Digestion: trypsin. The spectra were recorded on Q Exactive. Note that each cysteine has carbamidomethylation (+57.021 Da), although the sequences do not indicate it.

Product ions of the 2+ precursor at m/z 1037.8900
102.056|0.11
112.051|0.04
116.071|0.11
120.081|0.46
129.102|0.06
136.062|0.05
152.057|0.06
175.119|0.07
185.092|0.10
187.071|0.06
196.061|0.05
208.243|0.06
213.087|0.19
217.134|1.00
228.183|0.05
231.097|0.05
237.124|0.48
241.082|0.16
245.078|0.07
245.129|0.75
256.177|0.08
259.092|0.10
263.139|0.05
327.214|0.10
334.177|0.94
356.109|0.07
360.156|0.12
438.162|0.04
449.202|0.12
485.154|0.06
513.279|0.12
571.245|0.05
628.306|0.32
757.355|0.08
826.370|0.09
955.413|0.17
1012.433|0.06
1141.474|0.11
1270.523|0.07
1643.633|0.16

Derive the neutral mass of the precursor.
It comes to 2073.765 Da, via (m/z − 1.00728) × 2.

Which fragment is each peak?
m/z 102.056: imm(E)
m/z 120.081: imm(F)
m/z 185.092: internal-DP-CO
m/z 187.071: internal-GE
m/z 213.087: internal-DP
m/z 217.134: internal-PF-CO
m/z 228.183: a2
m/z 231.097: internal-EE-CO
m/z 237.124: y2
m/z 241.082: internal-EE-H2O
m/z 245.078: internal-ED
m/z 245.129: internal-PF
m/z 256.177: b2
m/z 259.092: internal-EE
m/z 327.214: b3
m/z 334.177: y3
m/z 360.156: internal-DPF
m/z 449.202: y4
m/z 513.279: b5
m/z 571.245: b11-H3PO4^2+
m/z 628.306: b6
m/z 757.355: b7
m/z 826.370: b8-H3PO4
m/z 955.413: b9-H3PO4
m/z 1012.433: b10-H3PO4
m/z 1141.474: b11-H3PO4
m/z 1270.523: b12-H3PO4
m/z 1643.633: b15-H3PO4

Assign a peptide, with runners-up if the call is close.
{"RVAGEDES[+79.9663]EGEEEEDPFA": "99%"}

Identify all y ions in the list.
y2, y3 and y4.

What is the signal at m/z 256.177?
m/z 256.177 is assigned as b2, that is, the first 2 residues (RV), charge 1+.